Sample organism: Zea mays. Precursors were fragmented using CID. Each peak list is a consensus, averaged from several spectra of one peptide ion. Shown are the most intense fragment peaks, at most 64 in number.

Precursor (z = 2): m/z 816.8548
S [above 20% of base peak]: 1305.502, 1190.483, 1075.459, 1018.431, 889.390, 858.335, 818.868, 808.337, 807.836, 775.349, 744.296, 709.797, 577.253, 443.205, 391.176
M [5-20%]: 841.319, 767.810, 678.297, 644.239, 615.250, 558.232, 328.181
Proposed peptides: {"VDLDN[Deamidated]GENPTWDEK": "99%"}
Mods: deamidation on N5
Monoisotopic mass: 1631.6951 Da
Backbone bonds with an ion: 10 of 13
Fragment ions: b3+ = 328.18, y3+ = 391.18, b4+ = 443.21, b5+ = 558.23, y4+ = 577.25, b6+ = 615.25, y5+ = 678.30, y12++ = 709.80, b7+ = 744.30, y6+ = 775.35, precursor-H2O++ = 807.84, precursor-H2O++ iso1 = 808.34, b8+ = 858.34, y7+ = 889.39, y8+ = 1018.43, y9+ = 1075.46, y10+ = 1190.48, y11+ = 1305.50